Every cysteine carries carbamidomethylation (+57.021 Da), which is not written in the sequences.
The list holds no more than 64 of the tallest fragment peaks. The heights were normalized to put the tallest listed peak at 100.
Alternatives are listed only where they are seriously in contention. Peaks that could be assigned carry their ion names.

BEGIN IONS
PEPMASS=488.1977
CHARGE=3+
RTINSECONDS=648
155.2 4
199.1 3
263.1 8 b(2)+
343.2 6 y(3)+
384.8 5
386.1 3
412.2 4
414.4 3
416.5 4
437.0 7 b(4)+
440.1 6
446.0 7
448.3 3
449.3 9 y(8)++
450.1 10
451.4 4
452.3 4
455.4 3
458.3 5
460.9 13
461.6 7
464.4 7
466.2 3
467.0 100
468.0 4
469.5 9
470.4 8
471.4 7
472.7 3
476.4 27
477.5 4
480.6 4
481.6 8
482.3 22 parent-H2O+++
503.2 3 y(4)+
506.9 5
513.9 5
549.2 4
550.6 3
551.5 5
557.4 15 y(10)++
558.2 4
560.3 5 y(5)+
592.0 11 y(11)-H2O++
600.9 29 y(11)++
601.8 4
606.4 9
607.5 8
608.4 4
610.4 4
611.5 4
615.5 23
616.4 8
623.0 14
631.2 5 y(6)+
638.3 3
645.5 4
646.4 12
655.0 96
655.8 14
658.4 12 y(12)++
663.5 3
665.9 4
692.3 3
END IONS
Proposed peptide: M(+15.99)DSSEEHAGCPAR (99%)
Mods: oxidation on M1
Cleavages seen: 9 of 12
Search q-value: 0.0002
Order taken from the database: E6-H7, P11-R13

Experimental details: The sample: run type: standard; material: synthetic tryptic peptide pool. Acquired on Orbitrap Fusion ETD with CID. Low-resolution MS/MS; allow 0.5 m/z on fragment masses. These are synthetic peptides, not a digest.